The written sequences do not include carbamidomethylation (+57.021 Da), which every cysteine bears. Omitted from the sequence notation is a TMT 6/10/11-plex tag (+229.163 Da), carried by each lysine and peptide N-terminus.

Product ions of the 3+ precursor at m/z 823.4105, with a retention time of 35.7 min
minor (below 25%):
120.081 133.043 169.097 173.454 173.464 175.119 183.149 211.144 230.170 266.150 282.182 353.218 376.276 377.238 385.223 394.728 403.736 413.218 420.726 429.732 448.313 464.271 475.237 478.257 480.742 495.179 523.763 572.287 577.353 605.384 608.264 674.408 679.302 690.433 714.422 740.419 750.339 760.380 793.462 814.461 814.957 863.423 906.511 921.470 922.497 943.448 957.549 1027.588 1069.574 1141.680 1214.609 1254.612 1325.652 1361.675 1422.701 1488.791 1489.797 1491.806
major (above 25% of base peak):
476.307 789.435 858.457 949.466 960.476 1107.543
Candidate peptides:
  FVPTDCPPAFFPLAAICCR - almost certain, 99%
PTMs: only the fixed ones
Formula: C110[13C]4H171N26[15N]O28S3
Calculated monoisotopic mass: 2467.2054 Da
Bond coverage: 16 of 18
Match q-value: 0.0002
Source protein: LIM domain kinase 2 (LIMK2, P53671)
Location: 567-585
Taxon: Homo sapiens
Neutral mass: 2467.210 Da
Peak assignments: immonium F = 120.081; immonium C(cam) = 133.043; internal PA = 169.097; y1 = 175.119; internal PL-CO = 183.149; internal PL = 211.144; whole tag = 230.170; internal PPA = 266.150; internal PLA = 282.182; internal PLAA = 353.218; b1 = 377.238; internal PPAF = 413.218; a2 = 448.313; b2 = 476.307; y8 2+ = 480.742; y3 = 495.179; y4 = 608.264; b4 = 674.408; y5 = 679.302; y6 = 750.339; y13 2+ = 760.380; b5 = 789.435; y7 = 863.423; a6 = 921.470; y8-NH3 = 943.448; b6 = 949.466; y8 = 960.476; y9 = 1107.543; b9 = 1214.609; y10 = 1254.612; y11 = 1325.652; b10 = 1361.675; y12 = 1422.701
Probably co-isolated: SFLYSELSNK, 2+, precursor 823.47. Ions: y1 = 376.276; b2 = 464.271; b3 = 577.353; y4 = 690.433; b4 = 740.419; y6 = 906.511; b7 = 1069.574

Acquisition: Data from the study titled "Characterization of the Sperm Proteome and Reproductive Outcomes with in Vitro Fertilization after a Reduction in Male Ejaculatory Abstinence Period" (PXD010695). Organism: Homo sapiens. Conditions of this sample: material: sperm from semen; clinical group: normal. The proteins were cleaved with trypsin. Spectra were recorded on Orbitrap Fusion using HCD fragmentation.